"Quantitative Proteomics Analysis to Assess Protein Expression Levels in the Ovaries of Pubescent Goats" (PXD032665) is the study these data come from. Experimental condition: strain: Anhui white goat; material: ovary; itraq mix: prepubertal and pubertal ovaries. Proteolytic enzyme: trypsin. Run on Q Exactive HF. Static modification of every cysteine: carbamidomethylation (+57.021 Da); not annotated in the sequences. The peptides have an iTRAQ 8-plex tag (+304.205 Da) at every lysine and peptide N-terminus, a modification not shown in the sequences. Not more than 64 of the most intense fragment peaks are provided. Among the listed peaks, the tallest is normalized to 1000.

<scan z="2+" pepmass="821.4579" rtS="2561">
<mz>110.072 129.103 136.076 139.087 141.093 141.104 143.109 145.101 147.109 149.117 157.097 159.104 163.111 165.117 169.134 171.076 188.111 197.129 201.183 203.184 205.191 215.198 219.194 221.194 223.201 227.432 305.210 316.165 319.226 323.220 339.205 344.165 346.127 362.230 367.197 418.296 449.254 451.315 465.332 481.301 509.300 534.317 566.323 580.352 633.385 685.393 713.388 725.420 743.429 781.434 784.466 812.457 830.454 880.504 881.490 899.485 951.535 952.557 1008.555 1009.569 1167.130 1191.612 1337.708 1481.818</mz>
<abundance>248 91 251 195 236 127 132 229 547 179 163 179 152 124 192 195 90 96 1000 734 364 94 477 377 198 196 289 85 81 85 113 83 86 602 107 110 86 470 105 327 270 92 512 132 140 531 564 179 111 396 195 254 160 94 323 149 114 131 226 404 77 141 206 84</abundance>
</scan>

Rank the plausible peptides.
GFGFVSYEK, probability 0.99

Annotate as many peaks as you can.
136.076: imm(Y) | 305.210: cleaved tag | 362.230: b(1) | 451.315: y(1) | 481.301: a(2) | 509.300: b(2) | 566.323: b(3) | 580.352: y(2) | 685.393: a(4) | 713.388: b(4) | 725.420: y(3)-H2O | 743.429: y(3) | 784.466: a(5) | 812.457: b(5) | 830.454: y(4) | 881.490: b(6)-H2O | 899.485: b(6) | 1191.612: b(8)